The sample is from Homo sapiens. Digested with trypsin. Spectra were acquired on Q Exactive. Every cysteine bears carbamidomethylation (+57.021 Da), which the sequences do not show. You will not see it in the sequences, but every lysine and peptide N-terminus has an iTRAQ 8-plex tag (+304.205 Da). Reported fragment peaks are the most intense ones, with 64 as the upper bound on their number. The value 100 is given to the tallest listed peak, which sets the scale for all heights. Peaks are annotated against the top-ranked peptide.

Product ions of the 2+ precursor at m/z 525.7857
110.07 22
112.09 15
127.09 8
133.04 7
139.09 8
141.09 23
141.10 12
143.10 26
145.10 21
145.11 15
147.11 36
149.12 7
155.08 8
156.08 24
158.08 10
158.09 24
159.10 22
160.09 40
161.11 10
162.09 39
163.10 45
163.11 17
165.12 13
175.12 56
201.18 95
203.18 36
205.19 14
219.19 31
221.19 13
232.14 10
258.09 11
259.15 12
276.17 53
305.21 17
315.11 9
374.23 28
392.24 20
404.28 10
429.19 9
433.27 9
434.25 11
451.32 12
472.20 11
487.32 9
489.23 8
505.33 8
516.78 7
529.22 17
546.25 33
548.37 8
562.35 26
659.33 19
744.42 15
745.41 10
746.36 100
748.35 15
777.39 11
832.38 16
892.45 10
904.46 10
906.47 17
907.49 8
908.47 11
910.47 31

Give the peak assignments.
{"y1 +R": 175.12, "y2 +G": 232.14, "y4 +PC": 489.23, "y5 +G": 546.25, "y6 +L": 659.33, "b1 +S": 392.24, "b2 +L": 505.33, "b3 +G": 562.35, "y1-NH3": 158.09, "y4-NH3": 472.20, "y5-NH3": 529.22, "b2-H2O": 487.32, "p-H2O²⁺": 516.78, "R-NH3 immonium": 112.09, "C(cam) immonium": 133.04}

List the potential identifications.
#1 SLGPCGR (prob. 95%)

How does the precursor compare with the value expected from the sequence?
The m/z should be 525.7870 in theory, so the error is -2.5 ppm.

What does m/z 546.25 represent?
The signal at m/z 546.25 corresponds to y5, namely the last 5 residues (GPCGR), charge 1+.